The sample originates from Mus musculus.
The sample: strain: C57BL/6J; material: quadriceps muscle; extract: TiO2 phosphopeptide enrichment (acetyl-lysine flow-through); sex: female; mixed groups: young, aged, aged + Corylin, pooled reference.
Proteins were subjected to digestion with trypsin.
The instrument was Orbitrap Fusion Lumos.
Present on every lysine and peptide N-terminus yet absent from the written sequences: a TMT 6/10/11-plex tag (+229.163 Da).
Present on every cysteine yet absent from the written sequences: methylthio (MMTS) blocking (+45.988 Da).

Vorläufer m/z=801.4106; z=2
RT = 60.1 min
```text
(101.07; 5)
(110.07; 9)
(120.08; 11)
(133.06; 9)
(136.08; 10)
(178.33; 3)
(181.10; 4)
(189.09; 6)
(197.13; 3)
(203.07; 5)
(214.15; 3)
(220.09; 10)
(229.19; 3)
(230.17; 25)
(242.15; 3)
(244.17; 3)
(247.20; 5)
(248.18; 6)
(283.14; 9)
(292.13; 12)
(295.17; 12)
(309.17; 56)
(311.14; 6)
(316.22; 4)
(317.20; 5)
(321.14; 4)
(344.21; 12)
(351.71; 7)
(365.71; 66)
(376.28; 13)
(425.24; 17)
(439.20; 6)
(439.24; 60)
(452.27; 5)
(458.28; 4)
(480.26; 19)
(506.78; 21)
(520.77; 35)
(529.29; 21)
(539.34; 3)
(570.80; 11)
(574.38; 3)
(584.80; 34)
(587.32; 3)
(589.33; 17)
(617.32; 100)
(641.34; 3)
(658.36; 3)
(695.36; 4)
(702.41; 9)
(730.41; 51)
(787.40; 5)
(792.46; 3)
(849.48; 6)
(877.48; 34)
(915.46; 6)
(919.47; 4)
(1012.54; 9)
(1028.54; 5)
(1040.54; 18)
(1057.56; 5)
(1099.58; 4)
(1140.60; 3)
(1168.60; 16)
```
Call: SYHIFYQITSN (confidence 0.99)
Precursor error: -1.4 ppm
Intensity explained: 64%
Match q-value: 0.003
Specificity: one end was not made by the enzyme
Fragment ions:
```text
(101.07; 5) "imm(Q)"
(110.07; 9) "imm(H)"
(120.08; 11) "imm(F)"
(133.06; 9) "y1"
(136.08; 10) "imm(Y)"
(178.33; 3) "none"
(181.10; 4) "none"
(189.09; 6) "internal-TS"
(197.13; 3) "none"
(203.07; 5) "y2-NH3"
(214.15; 3) "internal-QI-CO"
(220.09; 10) "y2"
(229.19; 3) "none"
(230.17; 25) "cleaved tag"
(242.15; 3) "internal-QI"
(244.17; 3) "none"
(247.20; 5) "none"
(248.18; 6) "none"
(283.14; 9) "internal-FY-CO"
(292.13; 12) "internal-YQ"
(295.17; 12) "none"
(309.17; 56) "none"
(311.14; 6) "internal-FY"
(316.22; 4) "none"
(317.20; 5) "b1"
(321.14; 4) "y3"
(344.21; 12) "none"
(351.71; 7) "none"
(365.71; 66) "none"
(376.28; 13) "none"
(425.24; 17) "none"
(439.20; 6) "internal-FYQ"
(439.24; 60) "b5 2+"
(452.27; 5) "a2"
(458.28; 4) "none"
(480.26; 19) "b2"
(506.78; 21) "none"
(520.77; 35) "b6 2+"
(529.29; 21) "none"
(539.34; 3) "none"
(570.80; 11) "none"
(574.38; 3) "none"
(584.80; 34) "b7 2+"
(587.32; 3) "none"
(589.33; 17) "a3"
(617.32; 100) "b3"
(641.34; 3) "b8 2+"
(658.36; 3) "none"
(695.36; 4) "none"
(702.41; 9) "a4"
(730.41; 51) "b4"
(787.40; 5) "none"
(792.46; 3) "none"
(849.48; 6) "a5"
(877.48; 34) "b5"
(915.46; 6) "none"
(919.47; 4) "none"
(1012.54; 9) "a6"
(1028.54; 5) "none"
(1040.54; 18) "b6"
(1057.56; 5) "none"
(1099.58; 4) "none"
(1140.60; 3) "a7"
(1168.60; 16) "b7"
```